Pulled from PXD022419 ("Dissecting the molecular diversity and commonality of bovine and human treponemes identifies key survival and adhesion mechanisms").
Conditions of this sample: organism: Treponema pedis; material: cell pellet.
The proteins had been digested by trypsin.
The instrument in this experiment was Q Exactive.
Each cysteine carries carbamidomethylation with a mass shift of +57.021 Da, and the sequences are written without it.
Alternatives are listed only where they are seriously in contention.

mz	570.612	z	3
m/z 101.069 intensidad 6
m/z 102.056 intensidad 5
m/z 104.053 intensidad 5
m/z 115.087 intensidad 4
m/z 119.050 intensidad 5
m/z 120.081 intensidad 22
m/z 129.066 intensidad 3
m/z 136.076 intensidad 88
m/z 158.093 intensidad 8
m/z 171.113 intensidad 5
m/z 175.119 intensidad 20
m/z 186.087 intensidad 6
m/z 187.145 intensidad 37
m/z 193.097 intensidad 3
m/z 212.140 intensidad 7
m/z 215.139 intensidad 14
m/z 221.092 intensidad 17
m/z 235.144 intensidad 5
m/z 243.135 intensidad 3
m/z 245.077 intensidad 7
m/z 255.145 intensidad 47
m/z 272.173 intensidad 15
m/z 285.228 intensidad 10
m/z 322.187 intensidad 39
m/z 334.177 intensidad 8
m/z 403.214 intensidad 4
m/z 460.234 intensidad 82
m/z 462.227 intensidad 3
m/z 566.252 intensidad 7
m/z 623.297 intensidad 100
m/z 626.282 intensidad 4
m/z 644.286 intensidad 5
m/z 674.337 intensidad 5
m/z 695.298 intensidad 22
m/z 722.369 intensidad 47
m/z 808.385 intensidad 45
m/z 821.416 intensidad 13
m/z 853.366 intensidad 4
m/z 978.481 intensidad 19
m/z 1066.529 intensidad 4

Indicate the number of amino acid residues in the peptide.
16 residues long.

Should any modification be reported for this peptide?
No.

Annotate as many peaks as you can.
175.119  y1 +R
272.173  y2 +P
403.214  y3 +M
460.234  y4 +G
623.297  y5 +Y
722.369  y6 +V
1066.529  y10
215.139  b2 +TL
644.286  b6
158.093  y1-NH3
255.145  y2-NH3
978.481  y9-NH3
626.282  b6-H2O
187.145  a2
171.113  internal-LG
186.087  internal-GQ
193.097  internal-YG-CO
221.092  internal-YG
245.077  internal-DE
101.069  imm. Q
102.056  imm. E
104.053  imm. M
136.076  imm. Y

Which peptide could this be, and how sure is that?
#1 TLGQDEASSVVYGMPR (high, 99%)